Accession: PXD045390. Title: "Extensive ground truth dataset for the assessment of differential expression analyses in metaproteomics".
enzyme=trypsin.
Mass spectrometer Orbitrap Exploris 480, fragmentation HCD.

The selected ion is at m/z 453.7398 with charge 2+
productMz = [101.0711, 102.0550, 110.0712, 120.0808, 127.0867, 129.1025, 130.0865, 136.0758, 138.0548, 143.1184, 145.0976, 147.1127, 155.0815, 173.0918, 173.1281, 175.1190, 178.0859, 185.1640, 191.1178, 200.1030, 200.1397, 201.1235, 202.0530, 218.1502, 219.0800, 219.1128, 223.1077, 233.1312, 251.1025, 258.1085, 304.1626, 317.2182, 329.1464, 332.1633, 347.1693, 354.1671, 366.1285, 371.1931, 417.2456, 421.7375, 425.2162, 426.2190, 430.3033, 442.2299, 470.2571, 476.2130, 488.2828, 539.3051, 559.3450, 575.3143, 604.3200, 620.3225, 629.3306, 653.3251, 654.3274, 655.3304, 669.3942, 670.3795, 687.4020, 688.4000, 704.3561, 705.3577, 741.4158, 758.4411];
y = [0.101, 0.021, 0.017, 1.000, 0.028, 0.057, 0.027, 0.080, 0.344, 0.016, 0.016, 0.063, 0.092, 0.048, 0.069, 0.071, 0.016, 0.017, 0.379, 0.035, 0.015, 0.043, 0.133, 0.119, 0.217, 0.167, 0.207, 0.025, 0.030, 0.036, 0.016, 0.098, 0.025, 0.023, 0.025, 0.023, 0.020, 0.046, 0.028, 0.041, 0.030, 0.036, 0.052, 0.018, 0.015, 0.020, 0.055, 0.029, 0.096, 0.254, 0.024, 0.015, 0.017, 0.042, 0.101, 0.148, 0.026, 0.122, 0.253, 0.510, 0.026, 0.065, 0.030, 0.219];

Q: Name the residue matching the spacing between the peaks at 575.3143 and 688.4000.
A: The residue matching the gap of 113.0857 is leucine or isoleucine (L/I), residue mass 113.0841.

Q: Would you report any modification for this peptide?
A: Yes. Reportable: oxidation on M2.

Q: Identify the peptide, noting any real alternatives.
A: AM[Oxidation]LSALER
P(correct): 0.99
Also possible: none close

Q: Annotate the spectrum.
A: 688.4000 y6, 575.3143 y5, 219.0800 b2, 155.0815 b2-CH4SO, 175.1190 y1, 488.2828 y4, 421.7375 precursor-CH4SO(2+), 417.2456 y3, 332.1633 b3, 102.0550 imm E, 304.1626 y2
Probably mixed in: FAQEIVAK/2 at m/z 453.26, with 147.1127 y1, 218.1502 y2, 219.1128 b2, 317.2182 y3, 347.1693 b3, 430.3033 y4, 476.2130 b4, 559.3450 y5, 687.4020 y6, 758.4411 y7